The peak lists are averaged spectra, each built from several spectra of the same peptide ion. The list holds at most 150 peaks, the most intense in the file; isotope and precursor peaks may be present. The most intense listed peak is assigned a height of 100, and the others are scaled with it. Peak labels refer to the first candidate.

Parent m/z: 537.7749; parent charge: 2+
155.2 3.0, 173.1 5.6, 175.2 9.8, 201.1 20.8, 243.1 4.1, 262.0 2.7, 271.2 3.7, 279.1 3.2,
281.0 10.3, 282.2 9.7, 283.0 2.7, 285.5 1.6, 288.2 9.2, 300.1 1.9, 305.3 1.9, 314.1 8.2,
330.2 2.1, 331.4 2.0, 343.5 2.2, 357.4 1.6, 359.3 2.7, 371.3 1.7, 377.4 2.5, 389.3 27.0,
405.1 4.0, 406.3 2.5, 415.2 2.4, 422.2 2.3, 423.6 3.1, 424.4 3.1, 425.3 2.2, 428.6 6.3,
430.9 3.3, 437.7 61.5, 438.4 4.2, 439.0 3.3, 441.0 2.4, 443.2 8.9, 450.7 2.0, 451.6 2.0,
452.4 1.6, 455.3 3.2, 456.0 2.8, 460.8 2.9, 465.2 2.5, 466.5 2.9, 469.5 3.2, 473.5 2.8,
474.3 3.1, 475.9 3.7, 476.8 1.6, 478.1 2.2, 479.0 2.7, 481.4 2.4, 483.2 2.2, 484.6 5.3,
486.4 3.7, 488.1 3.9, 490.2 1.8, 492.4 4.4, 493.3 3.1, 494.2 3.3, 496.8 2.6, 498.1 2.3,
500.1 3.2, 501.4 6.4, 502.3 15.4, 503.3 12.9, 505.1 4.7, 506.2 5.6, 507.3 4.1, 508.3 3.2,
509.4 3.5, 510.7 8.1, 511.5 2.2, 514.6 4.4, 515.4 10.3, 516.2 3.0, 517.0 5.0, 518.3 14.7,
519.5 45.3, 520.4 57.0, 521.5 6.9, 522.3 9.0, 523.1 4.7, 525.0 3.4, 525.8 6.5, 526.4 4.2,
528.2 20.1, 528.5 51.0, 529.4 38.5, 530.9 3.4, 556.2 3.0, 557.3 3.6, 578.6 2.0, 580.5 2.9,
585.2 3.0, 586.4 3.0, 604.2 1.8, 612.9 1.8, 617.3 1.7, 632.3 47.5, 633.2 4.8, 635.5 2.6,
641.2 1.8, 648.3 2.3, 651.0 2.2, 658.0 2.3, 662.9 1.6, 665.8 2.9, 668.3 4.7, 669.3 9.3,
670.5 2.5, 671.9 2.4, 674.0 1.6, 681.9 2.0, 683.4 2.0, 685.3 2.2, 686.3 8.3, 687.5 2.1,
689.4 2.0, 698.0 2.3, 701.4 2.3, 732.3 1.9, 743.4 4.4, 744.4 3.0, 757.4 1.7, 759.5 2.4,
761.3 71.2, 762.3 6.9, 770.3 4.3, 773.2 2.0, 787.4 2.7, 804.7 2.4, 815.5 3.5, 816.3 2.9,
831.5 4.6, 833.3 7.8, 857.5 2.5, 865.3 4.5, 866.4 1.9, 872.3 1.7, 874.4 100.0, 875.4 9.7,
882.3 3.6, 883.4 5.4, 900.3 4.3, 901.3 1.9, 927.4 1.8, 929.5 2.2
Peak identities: 175.2: y1 +R, 288.2: y2 +L, 389.3: y3 +T, 518.3: y4 +E, 632.3: y5 +N, 761.3: y6 +E, 874.4: y7 +I, 437.7: y7^2, 502.3: y8^2 +E, 201.1: b2 +AE, 314.1: b3 +I, 443.2: b4 +E, 557.3: b5 +N, 686.3: b6 +E, 787.4: b7 +T, 271.2: y2-NH3, 743.4: y6-H2O, 668.3: b6-H2O, 669.3: b6-NH3, 770.3: b7-NH3, 883.4: b8-NH3, 173.1: a2, 528.5: parent-H2O^2, 633.2: y5 isotope, 762.3: y6 isotope, 875.4: y7 isotope
Suggested sequence: AEIENETLR - 0.99
Elemental formula: C44H75N13O18 | Monoisotopic mass: 1073.5353 Da | Matched intensity: 48% | Cleavages seen: 8 of 8 | Organism: Schizosaccharomyces pombe

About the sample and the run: The sample is from Schizosaccharomyces pombe. The spectra were recorded with CID fragmentation. The fragment scans are low resolution (about ±0.5 m/z).